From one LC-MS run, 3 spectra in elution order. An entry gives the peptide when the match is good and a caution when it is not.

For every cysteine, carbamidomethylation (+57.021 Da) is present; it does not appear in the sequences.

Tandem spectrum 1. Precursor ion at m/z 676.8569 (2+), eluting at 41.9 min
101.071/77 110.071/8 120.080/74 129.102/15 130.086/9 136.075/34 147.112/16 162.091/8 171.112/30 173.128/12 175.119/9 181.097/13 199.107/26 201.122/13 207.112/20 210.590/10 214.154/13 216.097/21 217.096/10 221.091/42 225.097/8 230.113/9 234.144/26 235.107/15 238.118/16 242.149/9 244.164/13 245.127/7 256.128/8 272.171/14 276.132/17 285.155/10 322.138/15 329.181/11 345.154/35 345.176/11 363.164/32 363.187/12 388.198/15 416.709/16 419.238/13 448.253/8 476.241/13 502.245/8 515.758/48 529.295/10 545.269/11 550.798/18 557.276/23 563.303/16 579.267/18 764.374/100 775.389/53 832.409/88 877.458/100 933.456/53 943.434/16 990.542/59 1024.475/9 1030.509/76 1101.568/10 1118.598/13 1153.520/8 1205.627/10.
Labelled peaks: nothing assigned
Match: unassigned

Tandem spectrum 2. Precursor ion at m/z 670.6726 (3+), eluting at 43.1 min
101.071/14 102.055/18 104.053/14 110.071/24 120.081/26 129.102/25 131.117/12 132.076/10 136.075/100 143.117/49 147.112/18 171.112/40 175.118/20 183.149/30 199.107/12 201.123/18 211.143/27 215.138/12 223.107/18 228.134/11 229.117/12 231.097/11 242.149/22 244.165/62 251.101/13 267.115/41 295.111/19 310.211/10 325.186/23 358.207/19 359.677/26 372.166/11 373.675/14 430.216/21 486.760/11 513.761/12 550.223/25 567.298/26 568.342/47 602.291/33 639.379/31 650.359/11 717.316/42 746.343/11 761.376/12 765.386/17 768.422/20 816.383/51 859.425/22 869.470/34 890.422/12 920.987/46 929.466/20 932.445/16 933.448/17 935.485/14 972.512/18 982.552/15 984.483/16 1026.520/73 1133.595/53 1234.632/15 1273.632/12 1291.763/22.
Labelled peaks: 101.071 = imm. Q, 110.071 = imm. H, 136.075 = imm. Y, 175.118 = y1, 242.149 = b2, 310.211 = PLV internal, 372.166 = AYH internal, 513.761 = y8++, 602.291 = y4, 717.316 = y5, 816.383 = y6, 929.466 = y7, 984.483 = b9, 1026.520 = y8
Match: LQAYHAQTAPLVDYYTR
Probability correct: 90%

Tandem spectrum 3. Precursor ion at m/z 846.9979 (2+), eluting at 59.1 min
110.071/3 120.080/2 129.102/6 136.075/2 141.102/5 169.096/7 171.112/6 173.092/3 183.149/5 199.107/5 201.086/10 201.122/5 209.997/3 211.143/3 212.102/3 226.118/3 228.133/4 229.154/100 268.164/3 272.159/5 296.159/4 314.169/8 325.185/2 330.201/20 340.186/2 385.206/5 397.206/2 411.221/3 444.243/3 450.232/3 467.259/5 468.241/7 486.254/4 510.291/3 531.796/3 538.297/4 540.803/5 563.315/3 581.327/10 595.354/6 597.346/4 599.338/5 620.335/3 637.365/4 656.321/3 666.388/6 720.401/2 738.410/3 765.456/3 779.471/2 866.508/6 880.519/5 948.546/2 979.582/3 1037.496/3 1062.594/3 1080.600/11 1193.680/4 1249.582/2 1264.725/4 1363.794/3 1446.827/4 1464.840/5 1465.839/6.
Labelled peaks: nothing assigned
Match: no confident match

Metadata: The analysed material came from Actinia fragacea. The protease used was trypsin. Acquired on Q Exactive HF.